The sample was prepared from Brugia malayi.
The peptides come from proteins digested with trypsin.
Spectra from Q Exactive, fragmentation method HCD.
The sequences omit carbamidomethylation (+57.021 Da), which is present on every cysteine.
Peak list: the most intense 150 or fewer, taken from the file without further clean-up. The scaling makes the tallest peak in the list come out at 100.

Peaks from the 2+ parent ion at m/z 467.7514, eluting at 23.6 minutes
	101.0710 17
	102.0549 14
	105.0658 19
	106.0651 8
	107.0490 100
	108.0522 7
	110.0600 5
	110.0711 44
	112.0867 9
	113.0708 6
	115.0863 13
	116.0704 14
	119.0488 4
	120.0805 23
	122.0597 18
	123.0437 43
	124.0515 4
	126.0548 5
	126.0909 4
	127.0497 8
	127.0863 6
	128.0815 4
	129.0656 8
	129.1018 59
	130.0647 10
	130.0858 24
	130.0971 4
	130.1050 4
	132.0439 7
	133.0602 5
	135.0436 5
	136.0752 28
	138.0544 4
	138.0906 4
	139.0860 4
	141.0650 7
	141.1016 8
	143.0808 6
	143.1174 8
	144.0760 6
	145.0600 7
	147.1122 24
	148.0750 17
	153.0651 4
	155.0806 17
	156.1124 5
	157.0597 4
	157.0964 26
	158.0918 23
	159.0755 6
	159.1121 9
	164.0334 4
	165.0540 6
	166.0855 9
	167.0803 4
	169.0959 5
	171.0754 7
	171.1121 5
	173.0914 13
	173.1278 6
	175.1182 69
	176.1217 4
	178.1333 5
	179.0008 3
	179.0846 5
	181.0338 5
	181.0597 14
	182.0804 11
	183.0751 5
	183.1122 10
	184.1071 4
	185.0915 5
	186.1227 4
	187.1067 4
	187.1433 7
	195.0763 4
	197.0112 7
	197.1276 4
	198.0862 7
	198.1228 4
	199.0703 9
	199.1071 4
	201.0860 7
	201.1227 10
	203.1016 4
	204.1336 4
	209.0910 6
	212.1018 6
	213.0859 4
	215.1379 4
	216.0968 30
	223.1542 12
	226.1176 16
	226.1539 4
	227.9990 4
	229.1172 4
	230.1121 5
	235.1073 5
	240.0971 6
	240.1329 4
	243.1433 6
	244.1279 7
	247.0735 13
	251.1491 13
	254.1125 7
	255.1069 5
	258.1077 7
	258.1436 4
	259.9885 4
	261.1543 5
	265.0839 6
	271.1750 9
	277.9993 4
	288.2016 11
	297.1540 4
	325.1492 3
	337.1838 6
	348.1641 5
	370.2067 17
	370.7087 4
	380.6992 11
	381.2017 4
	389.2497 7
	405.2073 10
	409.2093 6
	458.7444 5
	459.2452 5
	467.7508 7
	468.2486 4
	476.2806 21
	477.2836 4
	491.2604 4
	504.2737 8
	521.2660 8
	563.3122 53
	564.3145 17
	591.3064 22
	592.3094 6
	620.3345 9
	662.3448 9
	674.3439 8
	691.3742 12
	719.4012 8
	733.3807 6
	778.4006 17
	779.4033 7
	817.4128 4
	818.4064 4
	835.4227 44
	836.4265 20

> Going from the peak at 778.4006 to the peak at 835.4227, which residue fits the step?
The spacing comes out at 57.0221. That corresponds to glycine (G), residue mass 57.0215.

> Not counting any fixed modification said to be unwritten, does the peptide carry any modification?
No, there is none to report.

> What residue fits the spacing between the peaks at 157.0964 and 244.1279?
The two peaks differ by 87.0315; this matches serine (S), residue mass 87.0320.

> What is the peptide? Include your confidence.
VGSQSSTLR
Chance of being right: 99%

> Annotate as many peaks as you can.
101.0710 imm. Q | 112.0867 imm. R-NH3 | 129.1018 a2 | 139.0860 b2-H2O | 157.0964 b2 | 158.0918 y1-NH3 | 175.1182 y1 | 176.1217 y1 isotope | 226.1176 b3-H2O | 244.1279 b3 | 271.1750 y2-NH3 | 288.2016 y2 | 337.1838 y6-H2O^2+ | 380.6992 y7-H2O^2+ | 381.2017 y7-H2O^2+ isotope | 389.2497 y3 | 409.2093 y8-H2O^2+ | 458.7444 parent-H2O^2+ | 459.2452 parent-H2O^2+ isotope | 467.7508 parent^2+ | 468.2486 parent^2+ isotope | 476.2806 y4 | 477.2836 y4 isotope | 563.3122 y5 | 564.3145 y5 isotope | 674.3439 y6-NH3 | 691.3742 y6 | 778.4006 y7 | 779.4033 y7 isotope | 817.4128 y8-H2O | 835.4227 y8 | 836.4265 y8 isotope

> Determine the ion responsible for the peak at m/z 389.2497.
Peak at m/z 389.2497, assigned y3: the last 3 residues (TLR), charge 1+.

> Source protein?
Actin-related protein 3 (bma-arx-1, A0A0H5S060), residues 42 to 50 (not unique: other genes encoding it, 1).